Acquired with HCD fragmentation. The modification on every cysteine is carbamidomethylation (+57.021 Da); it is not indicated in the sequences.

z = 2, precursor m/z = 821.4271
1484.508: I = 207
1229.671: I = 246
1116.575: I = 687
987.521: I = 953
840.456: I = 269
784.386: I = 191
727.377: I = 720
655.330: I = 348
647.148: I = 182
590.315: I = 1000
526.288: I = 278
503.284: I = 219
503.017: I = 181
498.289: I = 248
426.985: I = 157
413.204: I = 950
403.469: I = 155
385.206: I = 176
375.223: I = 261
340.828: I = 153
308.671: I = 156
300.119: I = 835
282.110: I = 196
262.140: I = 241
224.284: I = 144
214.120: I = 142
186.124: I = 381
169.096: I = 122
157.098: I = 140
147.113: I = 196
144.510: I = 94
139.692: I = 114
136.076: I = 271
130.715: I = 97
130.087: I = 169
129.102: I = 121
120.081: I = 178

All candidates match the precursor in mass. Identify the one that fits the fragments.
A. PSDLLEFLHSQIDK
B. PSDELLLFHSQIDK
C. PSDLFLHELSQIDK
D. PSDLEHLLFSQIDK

Candidate A, PSDLLEFLHSQIDK. Count of matched b and y ions: 13 for A, 9 for B, 8 for C and 8 for D.

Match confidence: very strong
Assigned peaks:
120.081,immonium F
129.102,y1-H2O
130.087,y1-NH3
147.113,y1
157.098,a2
262.140,y2
282.110,b3-H2O
300.119,b3
375.223,y3
385.206,a4
413.204,b4
498.289,a5
503.284,y4
526.288,b5
590.315,y5
655.330,b6
727.377,y6
784.386,b7-H2O
840.456,y7
987.521,y8
1116.575,y9